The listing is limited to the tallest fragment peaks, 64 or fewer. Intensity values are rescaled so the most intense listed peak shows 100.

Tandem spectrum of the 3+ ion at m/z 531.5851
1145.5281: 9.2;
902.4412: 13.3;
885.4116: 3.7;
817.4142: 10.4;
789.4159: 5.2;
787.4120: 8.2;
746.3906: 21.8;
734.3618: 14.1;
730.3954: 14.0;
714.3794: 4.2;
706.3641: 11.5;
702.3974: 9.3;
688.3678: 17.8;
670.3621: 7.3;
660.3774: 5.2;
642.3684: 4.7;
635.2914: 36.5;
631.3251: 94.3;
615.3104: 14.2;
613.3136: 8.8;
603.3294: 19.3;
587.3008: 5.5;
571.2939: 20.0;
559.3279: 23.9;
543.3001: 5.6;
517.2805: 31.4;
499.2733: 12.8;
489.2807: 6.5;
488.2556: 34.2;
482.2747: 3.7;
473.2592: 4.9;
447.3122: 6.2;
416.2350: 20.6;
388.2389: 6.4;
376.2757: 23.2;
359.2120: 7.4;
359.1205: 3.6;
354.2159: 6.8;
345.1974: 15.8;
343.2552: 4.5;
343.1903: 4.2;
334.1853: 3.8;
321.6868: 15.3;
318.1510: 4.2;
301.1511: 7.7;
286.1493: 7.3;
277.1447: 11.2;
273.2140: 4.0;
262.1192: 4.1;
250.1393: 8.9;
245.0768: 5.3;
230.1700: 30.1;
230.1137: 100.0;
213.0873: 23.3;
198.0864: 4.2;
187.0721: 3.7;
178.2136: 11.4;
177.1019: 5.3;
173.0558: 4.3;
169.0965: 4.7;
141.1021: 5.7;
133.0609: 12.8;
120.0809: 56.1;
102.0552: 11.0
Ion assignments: 133.06 = y1+; 230.11 = y2+; 301.15 = y3+; 345.20 = b1+; 416.24 = b2+; 517.28 = b3+; 631.33 = b4+; 730.40 = b5+; 787.41 = b6+; 902.44 = b7+; 1145.53 = b10+; 213.09 = y2-NH3+; 499.27 = b3-H2O+; 613.31 = b4-H2O+; 885.41 = b7-NH3+; 388.24 = a2+; 603.33 = a4+; 702.40 = a5+; 141.10 = int AP-CO; 169.10 = int AP; 173.06 = int GD; 187.07 = int EG; 245.08 = int DE; 262.12 = int GGF; 359.12 = int GDEG; 102.06 = immonium E; 120.08 = immonium F; 230.17 = tag ion
Putative IDs:
- [TMT6plex]-DATNVGDEGGFAPN [firm, 99%]
Precursor error: +1.1 ppm
Measured neutral mass: 1591.733 Da
Peptide ends: one end was not made by the enzyme
Order not fixed by the main ion series: E8-G10

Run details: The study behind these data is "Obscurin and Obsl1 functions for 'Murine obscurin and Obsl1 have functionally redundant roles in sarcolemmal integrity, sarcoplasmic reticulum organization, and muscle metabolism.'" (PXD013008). The specimen is from Mus musculus. The sample: run type: fraction series; material: tibialis anterior muscle. enzyme=trypsin. Fragmentation was carried out by HCD, with LTQ Orbitrap Elite as the instrument.